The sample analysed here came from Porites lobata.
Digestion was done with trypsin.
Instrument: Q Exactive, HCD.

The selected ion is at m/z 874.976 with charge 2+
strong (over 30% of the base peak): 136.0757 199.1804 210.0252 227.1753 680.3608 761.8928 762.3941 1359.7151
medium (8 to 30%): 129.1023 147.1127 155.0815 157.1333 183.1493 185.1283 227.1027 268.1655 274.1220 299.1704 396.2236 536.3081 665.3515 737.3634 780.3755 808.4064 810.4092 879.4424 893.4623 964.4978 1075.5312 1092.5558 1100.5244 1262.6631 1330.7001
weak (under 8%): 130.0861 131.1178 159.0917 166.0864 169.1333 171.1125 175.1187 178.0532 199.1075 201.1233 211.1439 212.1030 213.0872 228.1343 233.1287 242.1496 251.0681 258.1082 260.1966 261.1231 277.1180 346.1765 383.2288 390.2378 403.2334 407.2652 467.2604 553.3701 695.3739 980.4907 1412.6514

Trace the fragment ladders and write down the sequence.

The neutral mass calculated from the precursor m/z 874.976 and charge 2+ is 1747.937 Da.

y series, read from the C-terminus, beginning at water plus a proton (19.018):
y1 147.1127: +128.0949 = K
y2 260.1966: +113.0839 = L/I
y3 407.2652: +147.0686 = F
y4 536.3081: +129.0429 = E
y5 665.3515: +129.0434 = E
y6 780.3755: +115.0240 = D
y7 893.4623: +113.0868 = L/I
y8 964.4978: +71.0355 = A
y9 1092.5558: +128.0580 = Q
y11 1262.6631: +170.1073 = a gap that may be A + V, or G + L/I (this step gives no order)
y12 1359.7151: +97.0520 = P
End of the y ladder to MH+: 389.23 = residues left unassigned

Here is the b series, read from the N-terminus and starting from a proton (1.007):
b2 227.1753: +226.1680 = a gap consistent with L/I + L/I
b3 390.2378: +163.0625 = Y

Sequence with mass gaps: [gap 226.1680]YP[gap 170.1073]QALDEEFLK. Mass does not tell L from I, so L stands for either.

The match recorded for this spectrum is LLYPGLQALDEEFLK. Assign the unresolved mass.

226.1680 = LL (calculated 226.168)
170.1073 = GL (calculated 170.106)
Calculated mass 1747.940 Da; observed 1747.937 Da.

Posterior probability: 99%
Assignments:
y12^2 680.3608
imm Y 136.0757
b2 227.1753
a2 199.1804
y12 1359.7151
y13^2+i 762.3941
y13^2 761.8928
y1-H2O 129.1023
y8 964.4978
y1 147.1127
PG internal 155.0815
PGL internal 268.1655
y6 780.3755
PGLQ internal 396.2236
y7 893.4623
y5 665.3515
y9 1092.5558
y11 1262.6631
AL-CO internal 157.1333
y9-NH3 1075.5312
AL internal 185.1283
GLQ internal 299.1704
y4 536.3081
y2 260.1966
y3 407.2652
y1-NH3 130.0861
LQ internal 242.1496
EF internal 277.1180
YP internal 261.1231
YP-CO internal 233.1287
b3 390.2378
GL internal 171.1125
PGLQA internal 467.2604